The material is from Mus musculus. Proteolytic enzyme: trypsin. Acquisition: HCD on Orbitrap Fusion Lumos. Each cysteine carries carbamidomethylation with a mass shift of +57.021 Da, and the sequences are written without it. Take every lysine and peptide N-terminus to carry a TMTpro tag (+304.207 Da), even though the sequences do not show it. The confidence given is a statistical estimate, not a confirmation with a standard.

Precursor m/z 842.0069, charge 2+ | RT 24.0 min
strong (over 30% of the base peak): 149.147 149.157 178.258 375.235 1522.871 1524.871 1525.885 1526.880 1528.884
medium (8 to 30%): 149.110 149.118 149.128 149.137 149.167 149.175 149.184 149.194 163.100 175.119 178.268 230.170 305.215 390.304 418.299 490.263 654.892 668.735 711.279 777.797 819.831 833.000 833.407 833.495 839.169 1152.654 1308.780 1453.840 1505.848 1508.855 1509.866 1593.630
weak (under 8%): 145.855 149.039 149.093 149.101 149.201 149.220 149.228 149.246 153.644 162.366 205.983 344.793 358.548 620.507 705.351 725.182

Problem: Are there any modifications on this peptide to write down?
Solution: No, none.

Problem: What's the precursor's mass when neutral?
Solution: 1681.999 Da. Working: subtract the proton mass 1.00728 from the m/z, then multiply by 2.

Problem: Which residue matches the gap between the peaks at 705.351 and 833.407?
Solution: The match is glutamine (Q): gap 128.056, residue mass 128.059.

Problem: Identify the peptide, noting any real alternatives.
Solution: IKQSQDLSR [99%]

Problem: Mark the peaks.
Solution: y1 +R (175.119); y3 +LS (375.235); y4 +D (490.263); y6 +SQ (705.351); y7 +Q (833.407); b1 +I (418.299); b6 (1308.780); b6(2+) (654.892); a1 (390.304); precursor-H2O(2+) (833.000); precursor-NH3(2+) (833.495); intact tag (305.215)

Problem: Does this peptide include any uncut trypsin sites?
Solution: n = 1; after K2.